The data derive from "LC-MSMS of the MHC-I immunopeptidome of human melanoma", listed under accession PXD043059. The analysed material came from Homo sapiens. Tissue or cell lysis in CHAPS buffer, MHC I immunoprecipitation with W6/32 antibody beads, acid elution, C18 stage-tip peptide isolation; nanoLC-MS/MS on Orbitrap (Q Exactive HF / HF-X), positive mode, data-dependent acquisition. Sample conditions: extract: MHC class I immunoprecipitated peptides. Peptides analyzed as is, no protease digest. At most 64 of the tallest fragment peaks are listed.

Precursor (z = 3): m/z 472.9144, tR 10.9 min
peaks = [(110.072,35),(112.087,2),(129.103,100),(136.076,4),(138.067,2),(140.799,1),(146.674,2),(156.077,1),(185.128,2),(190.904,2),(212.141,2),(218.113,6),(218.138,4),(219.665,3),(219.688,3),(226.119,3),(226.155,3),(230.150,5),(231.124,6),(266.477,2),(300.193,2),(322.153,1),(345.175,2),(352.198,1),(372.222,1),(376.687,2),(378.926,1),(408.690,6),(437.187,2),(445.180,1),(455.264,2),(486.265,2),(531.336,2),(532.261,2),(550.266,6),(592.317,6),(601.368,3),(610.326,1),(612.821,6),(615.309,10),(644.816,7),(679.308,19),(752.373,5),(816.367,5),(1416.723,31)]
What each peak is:
- y2, 322.153
- y4, 550.266
- y5, 679.308
- y6, 816.367
- y6^2, 408.690
- y10^2, 644.816
- b2, 230.150
- b5, 601.368
- y4-CH4SO, 486.265
- y5-CH4SO, 615.309
- y6-CH4SO, 752.373
- y6-CH4SO^2, 376.687
- y10-CH4SO^2, 612.821
- b2-H2O, 212.141
- b4-H2O, 455.264
- parent, 1416.723
- int. TKD, 345.175
- int. KDK, 372.222
- H immonium, 110.072
- R-NH3 immonium, 112.087
Assignment: KTKDKHEIDRM[+15.9949] (0.99)
Modified residues: oxidation on M11
Formula: C58H101N19O20S
Calculated mass: 1415.7191 Da